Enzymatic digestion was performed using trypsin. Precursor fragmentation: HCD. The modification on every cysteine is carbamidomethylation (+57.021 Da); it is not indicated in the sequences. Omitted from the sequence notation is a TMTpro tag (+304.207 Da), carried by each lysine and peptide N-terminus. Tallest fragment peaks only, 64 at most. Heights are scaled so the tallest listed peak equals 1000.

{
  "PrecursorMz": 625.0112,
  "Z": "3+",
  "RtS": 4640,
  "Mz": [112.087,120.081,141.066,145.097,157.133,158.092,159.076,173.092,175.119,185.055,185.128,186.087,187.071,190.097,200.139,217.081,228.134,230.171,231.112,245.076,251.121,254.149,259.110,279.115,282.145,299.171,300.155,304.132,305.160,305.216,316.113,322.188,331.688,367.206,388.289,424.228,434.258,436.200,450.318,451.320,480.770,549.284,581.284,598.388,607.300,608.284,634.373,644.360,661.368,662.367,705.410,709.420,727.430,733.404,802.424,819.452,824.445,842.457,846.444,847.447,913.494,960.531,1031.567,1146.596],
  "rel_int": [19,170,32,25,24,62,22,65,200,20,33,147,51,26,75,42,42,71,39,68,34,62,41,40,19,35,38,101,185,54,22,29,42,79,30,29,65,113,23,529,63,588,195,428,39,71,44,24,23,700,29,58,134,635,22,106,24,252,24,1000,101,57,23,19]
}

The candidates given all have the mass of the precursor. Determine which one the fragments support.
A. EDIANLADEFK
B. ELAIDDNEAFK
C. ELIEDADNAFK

EDIANLADEFK, listed as A.

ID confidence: 0.99
Ion assignments: immonium F at 120.081, internal IA-CO at 157.133, internal AN-CO at 158.092, internal AD-CO at 159.076, internal IA at 185.128, internal AN at 186.087, internal AD at 187.071, internal NL-CO at 200.139, internal DE-CO at 217.081, internal NL at 228.134, internal DE at 245.076, internal IAN at 299.171, internal DIA at 300.155, whole tag at 305.216, internal ADE at 316.113, b1 at 434.258, y1 at 451.320, b2 at 549.284, y2 at 598.388, a3 at 634.373, b3-H2O at 644.360, b3 at 662.367, a4 at 705.410, y3-H2O at 709.420, y3 at 727.430, b4 at 733.404, a5 at 819.452, y4-H2O at 824.445, y4 at 842.457, b5 at 847.447, y5 at 913.494, b6 at 960.531, b7 at 1031.567, b8 at 1146.596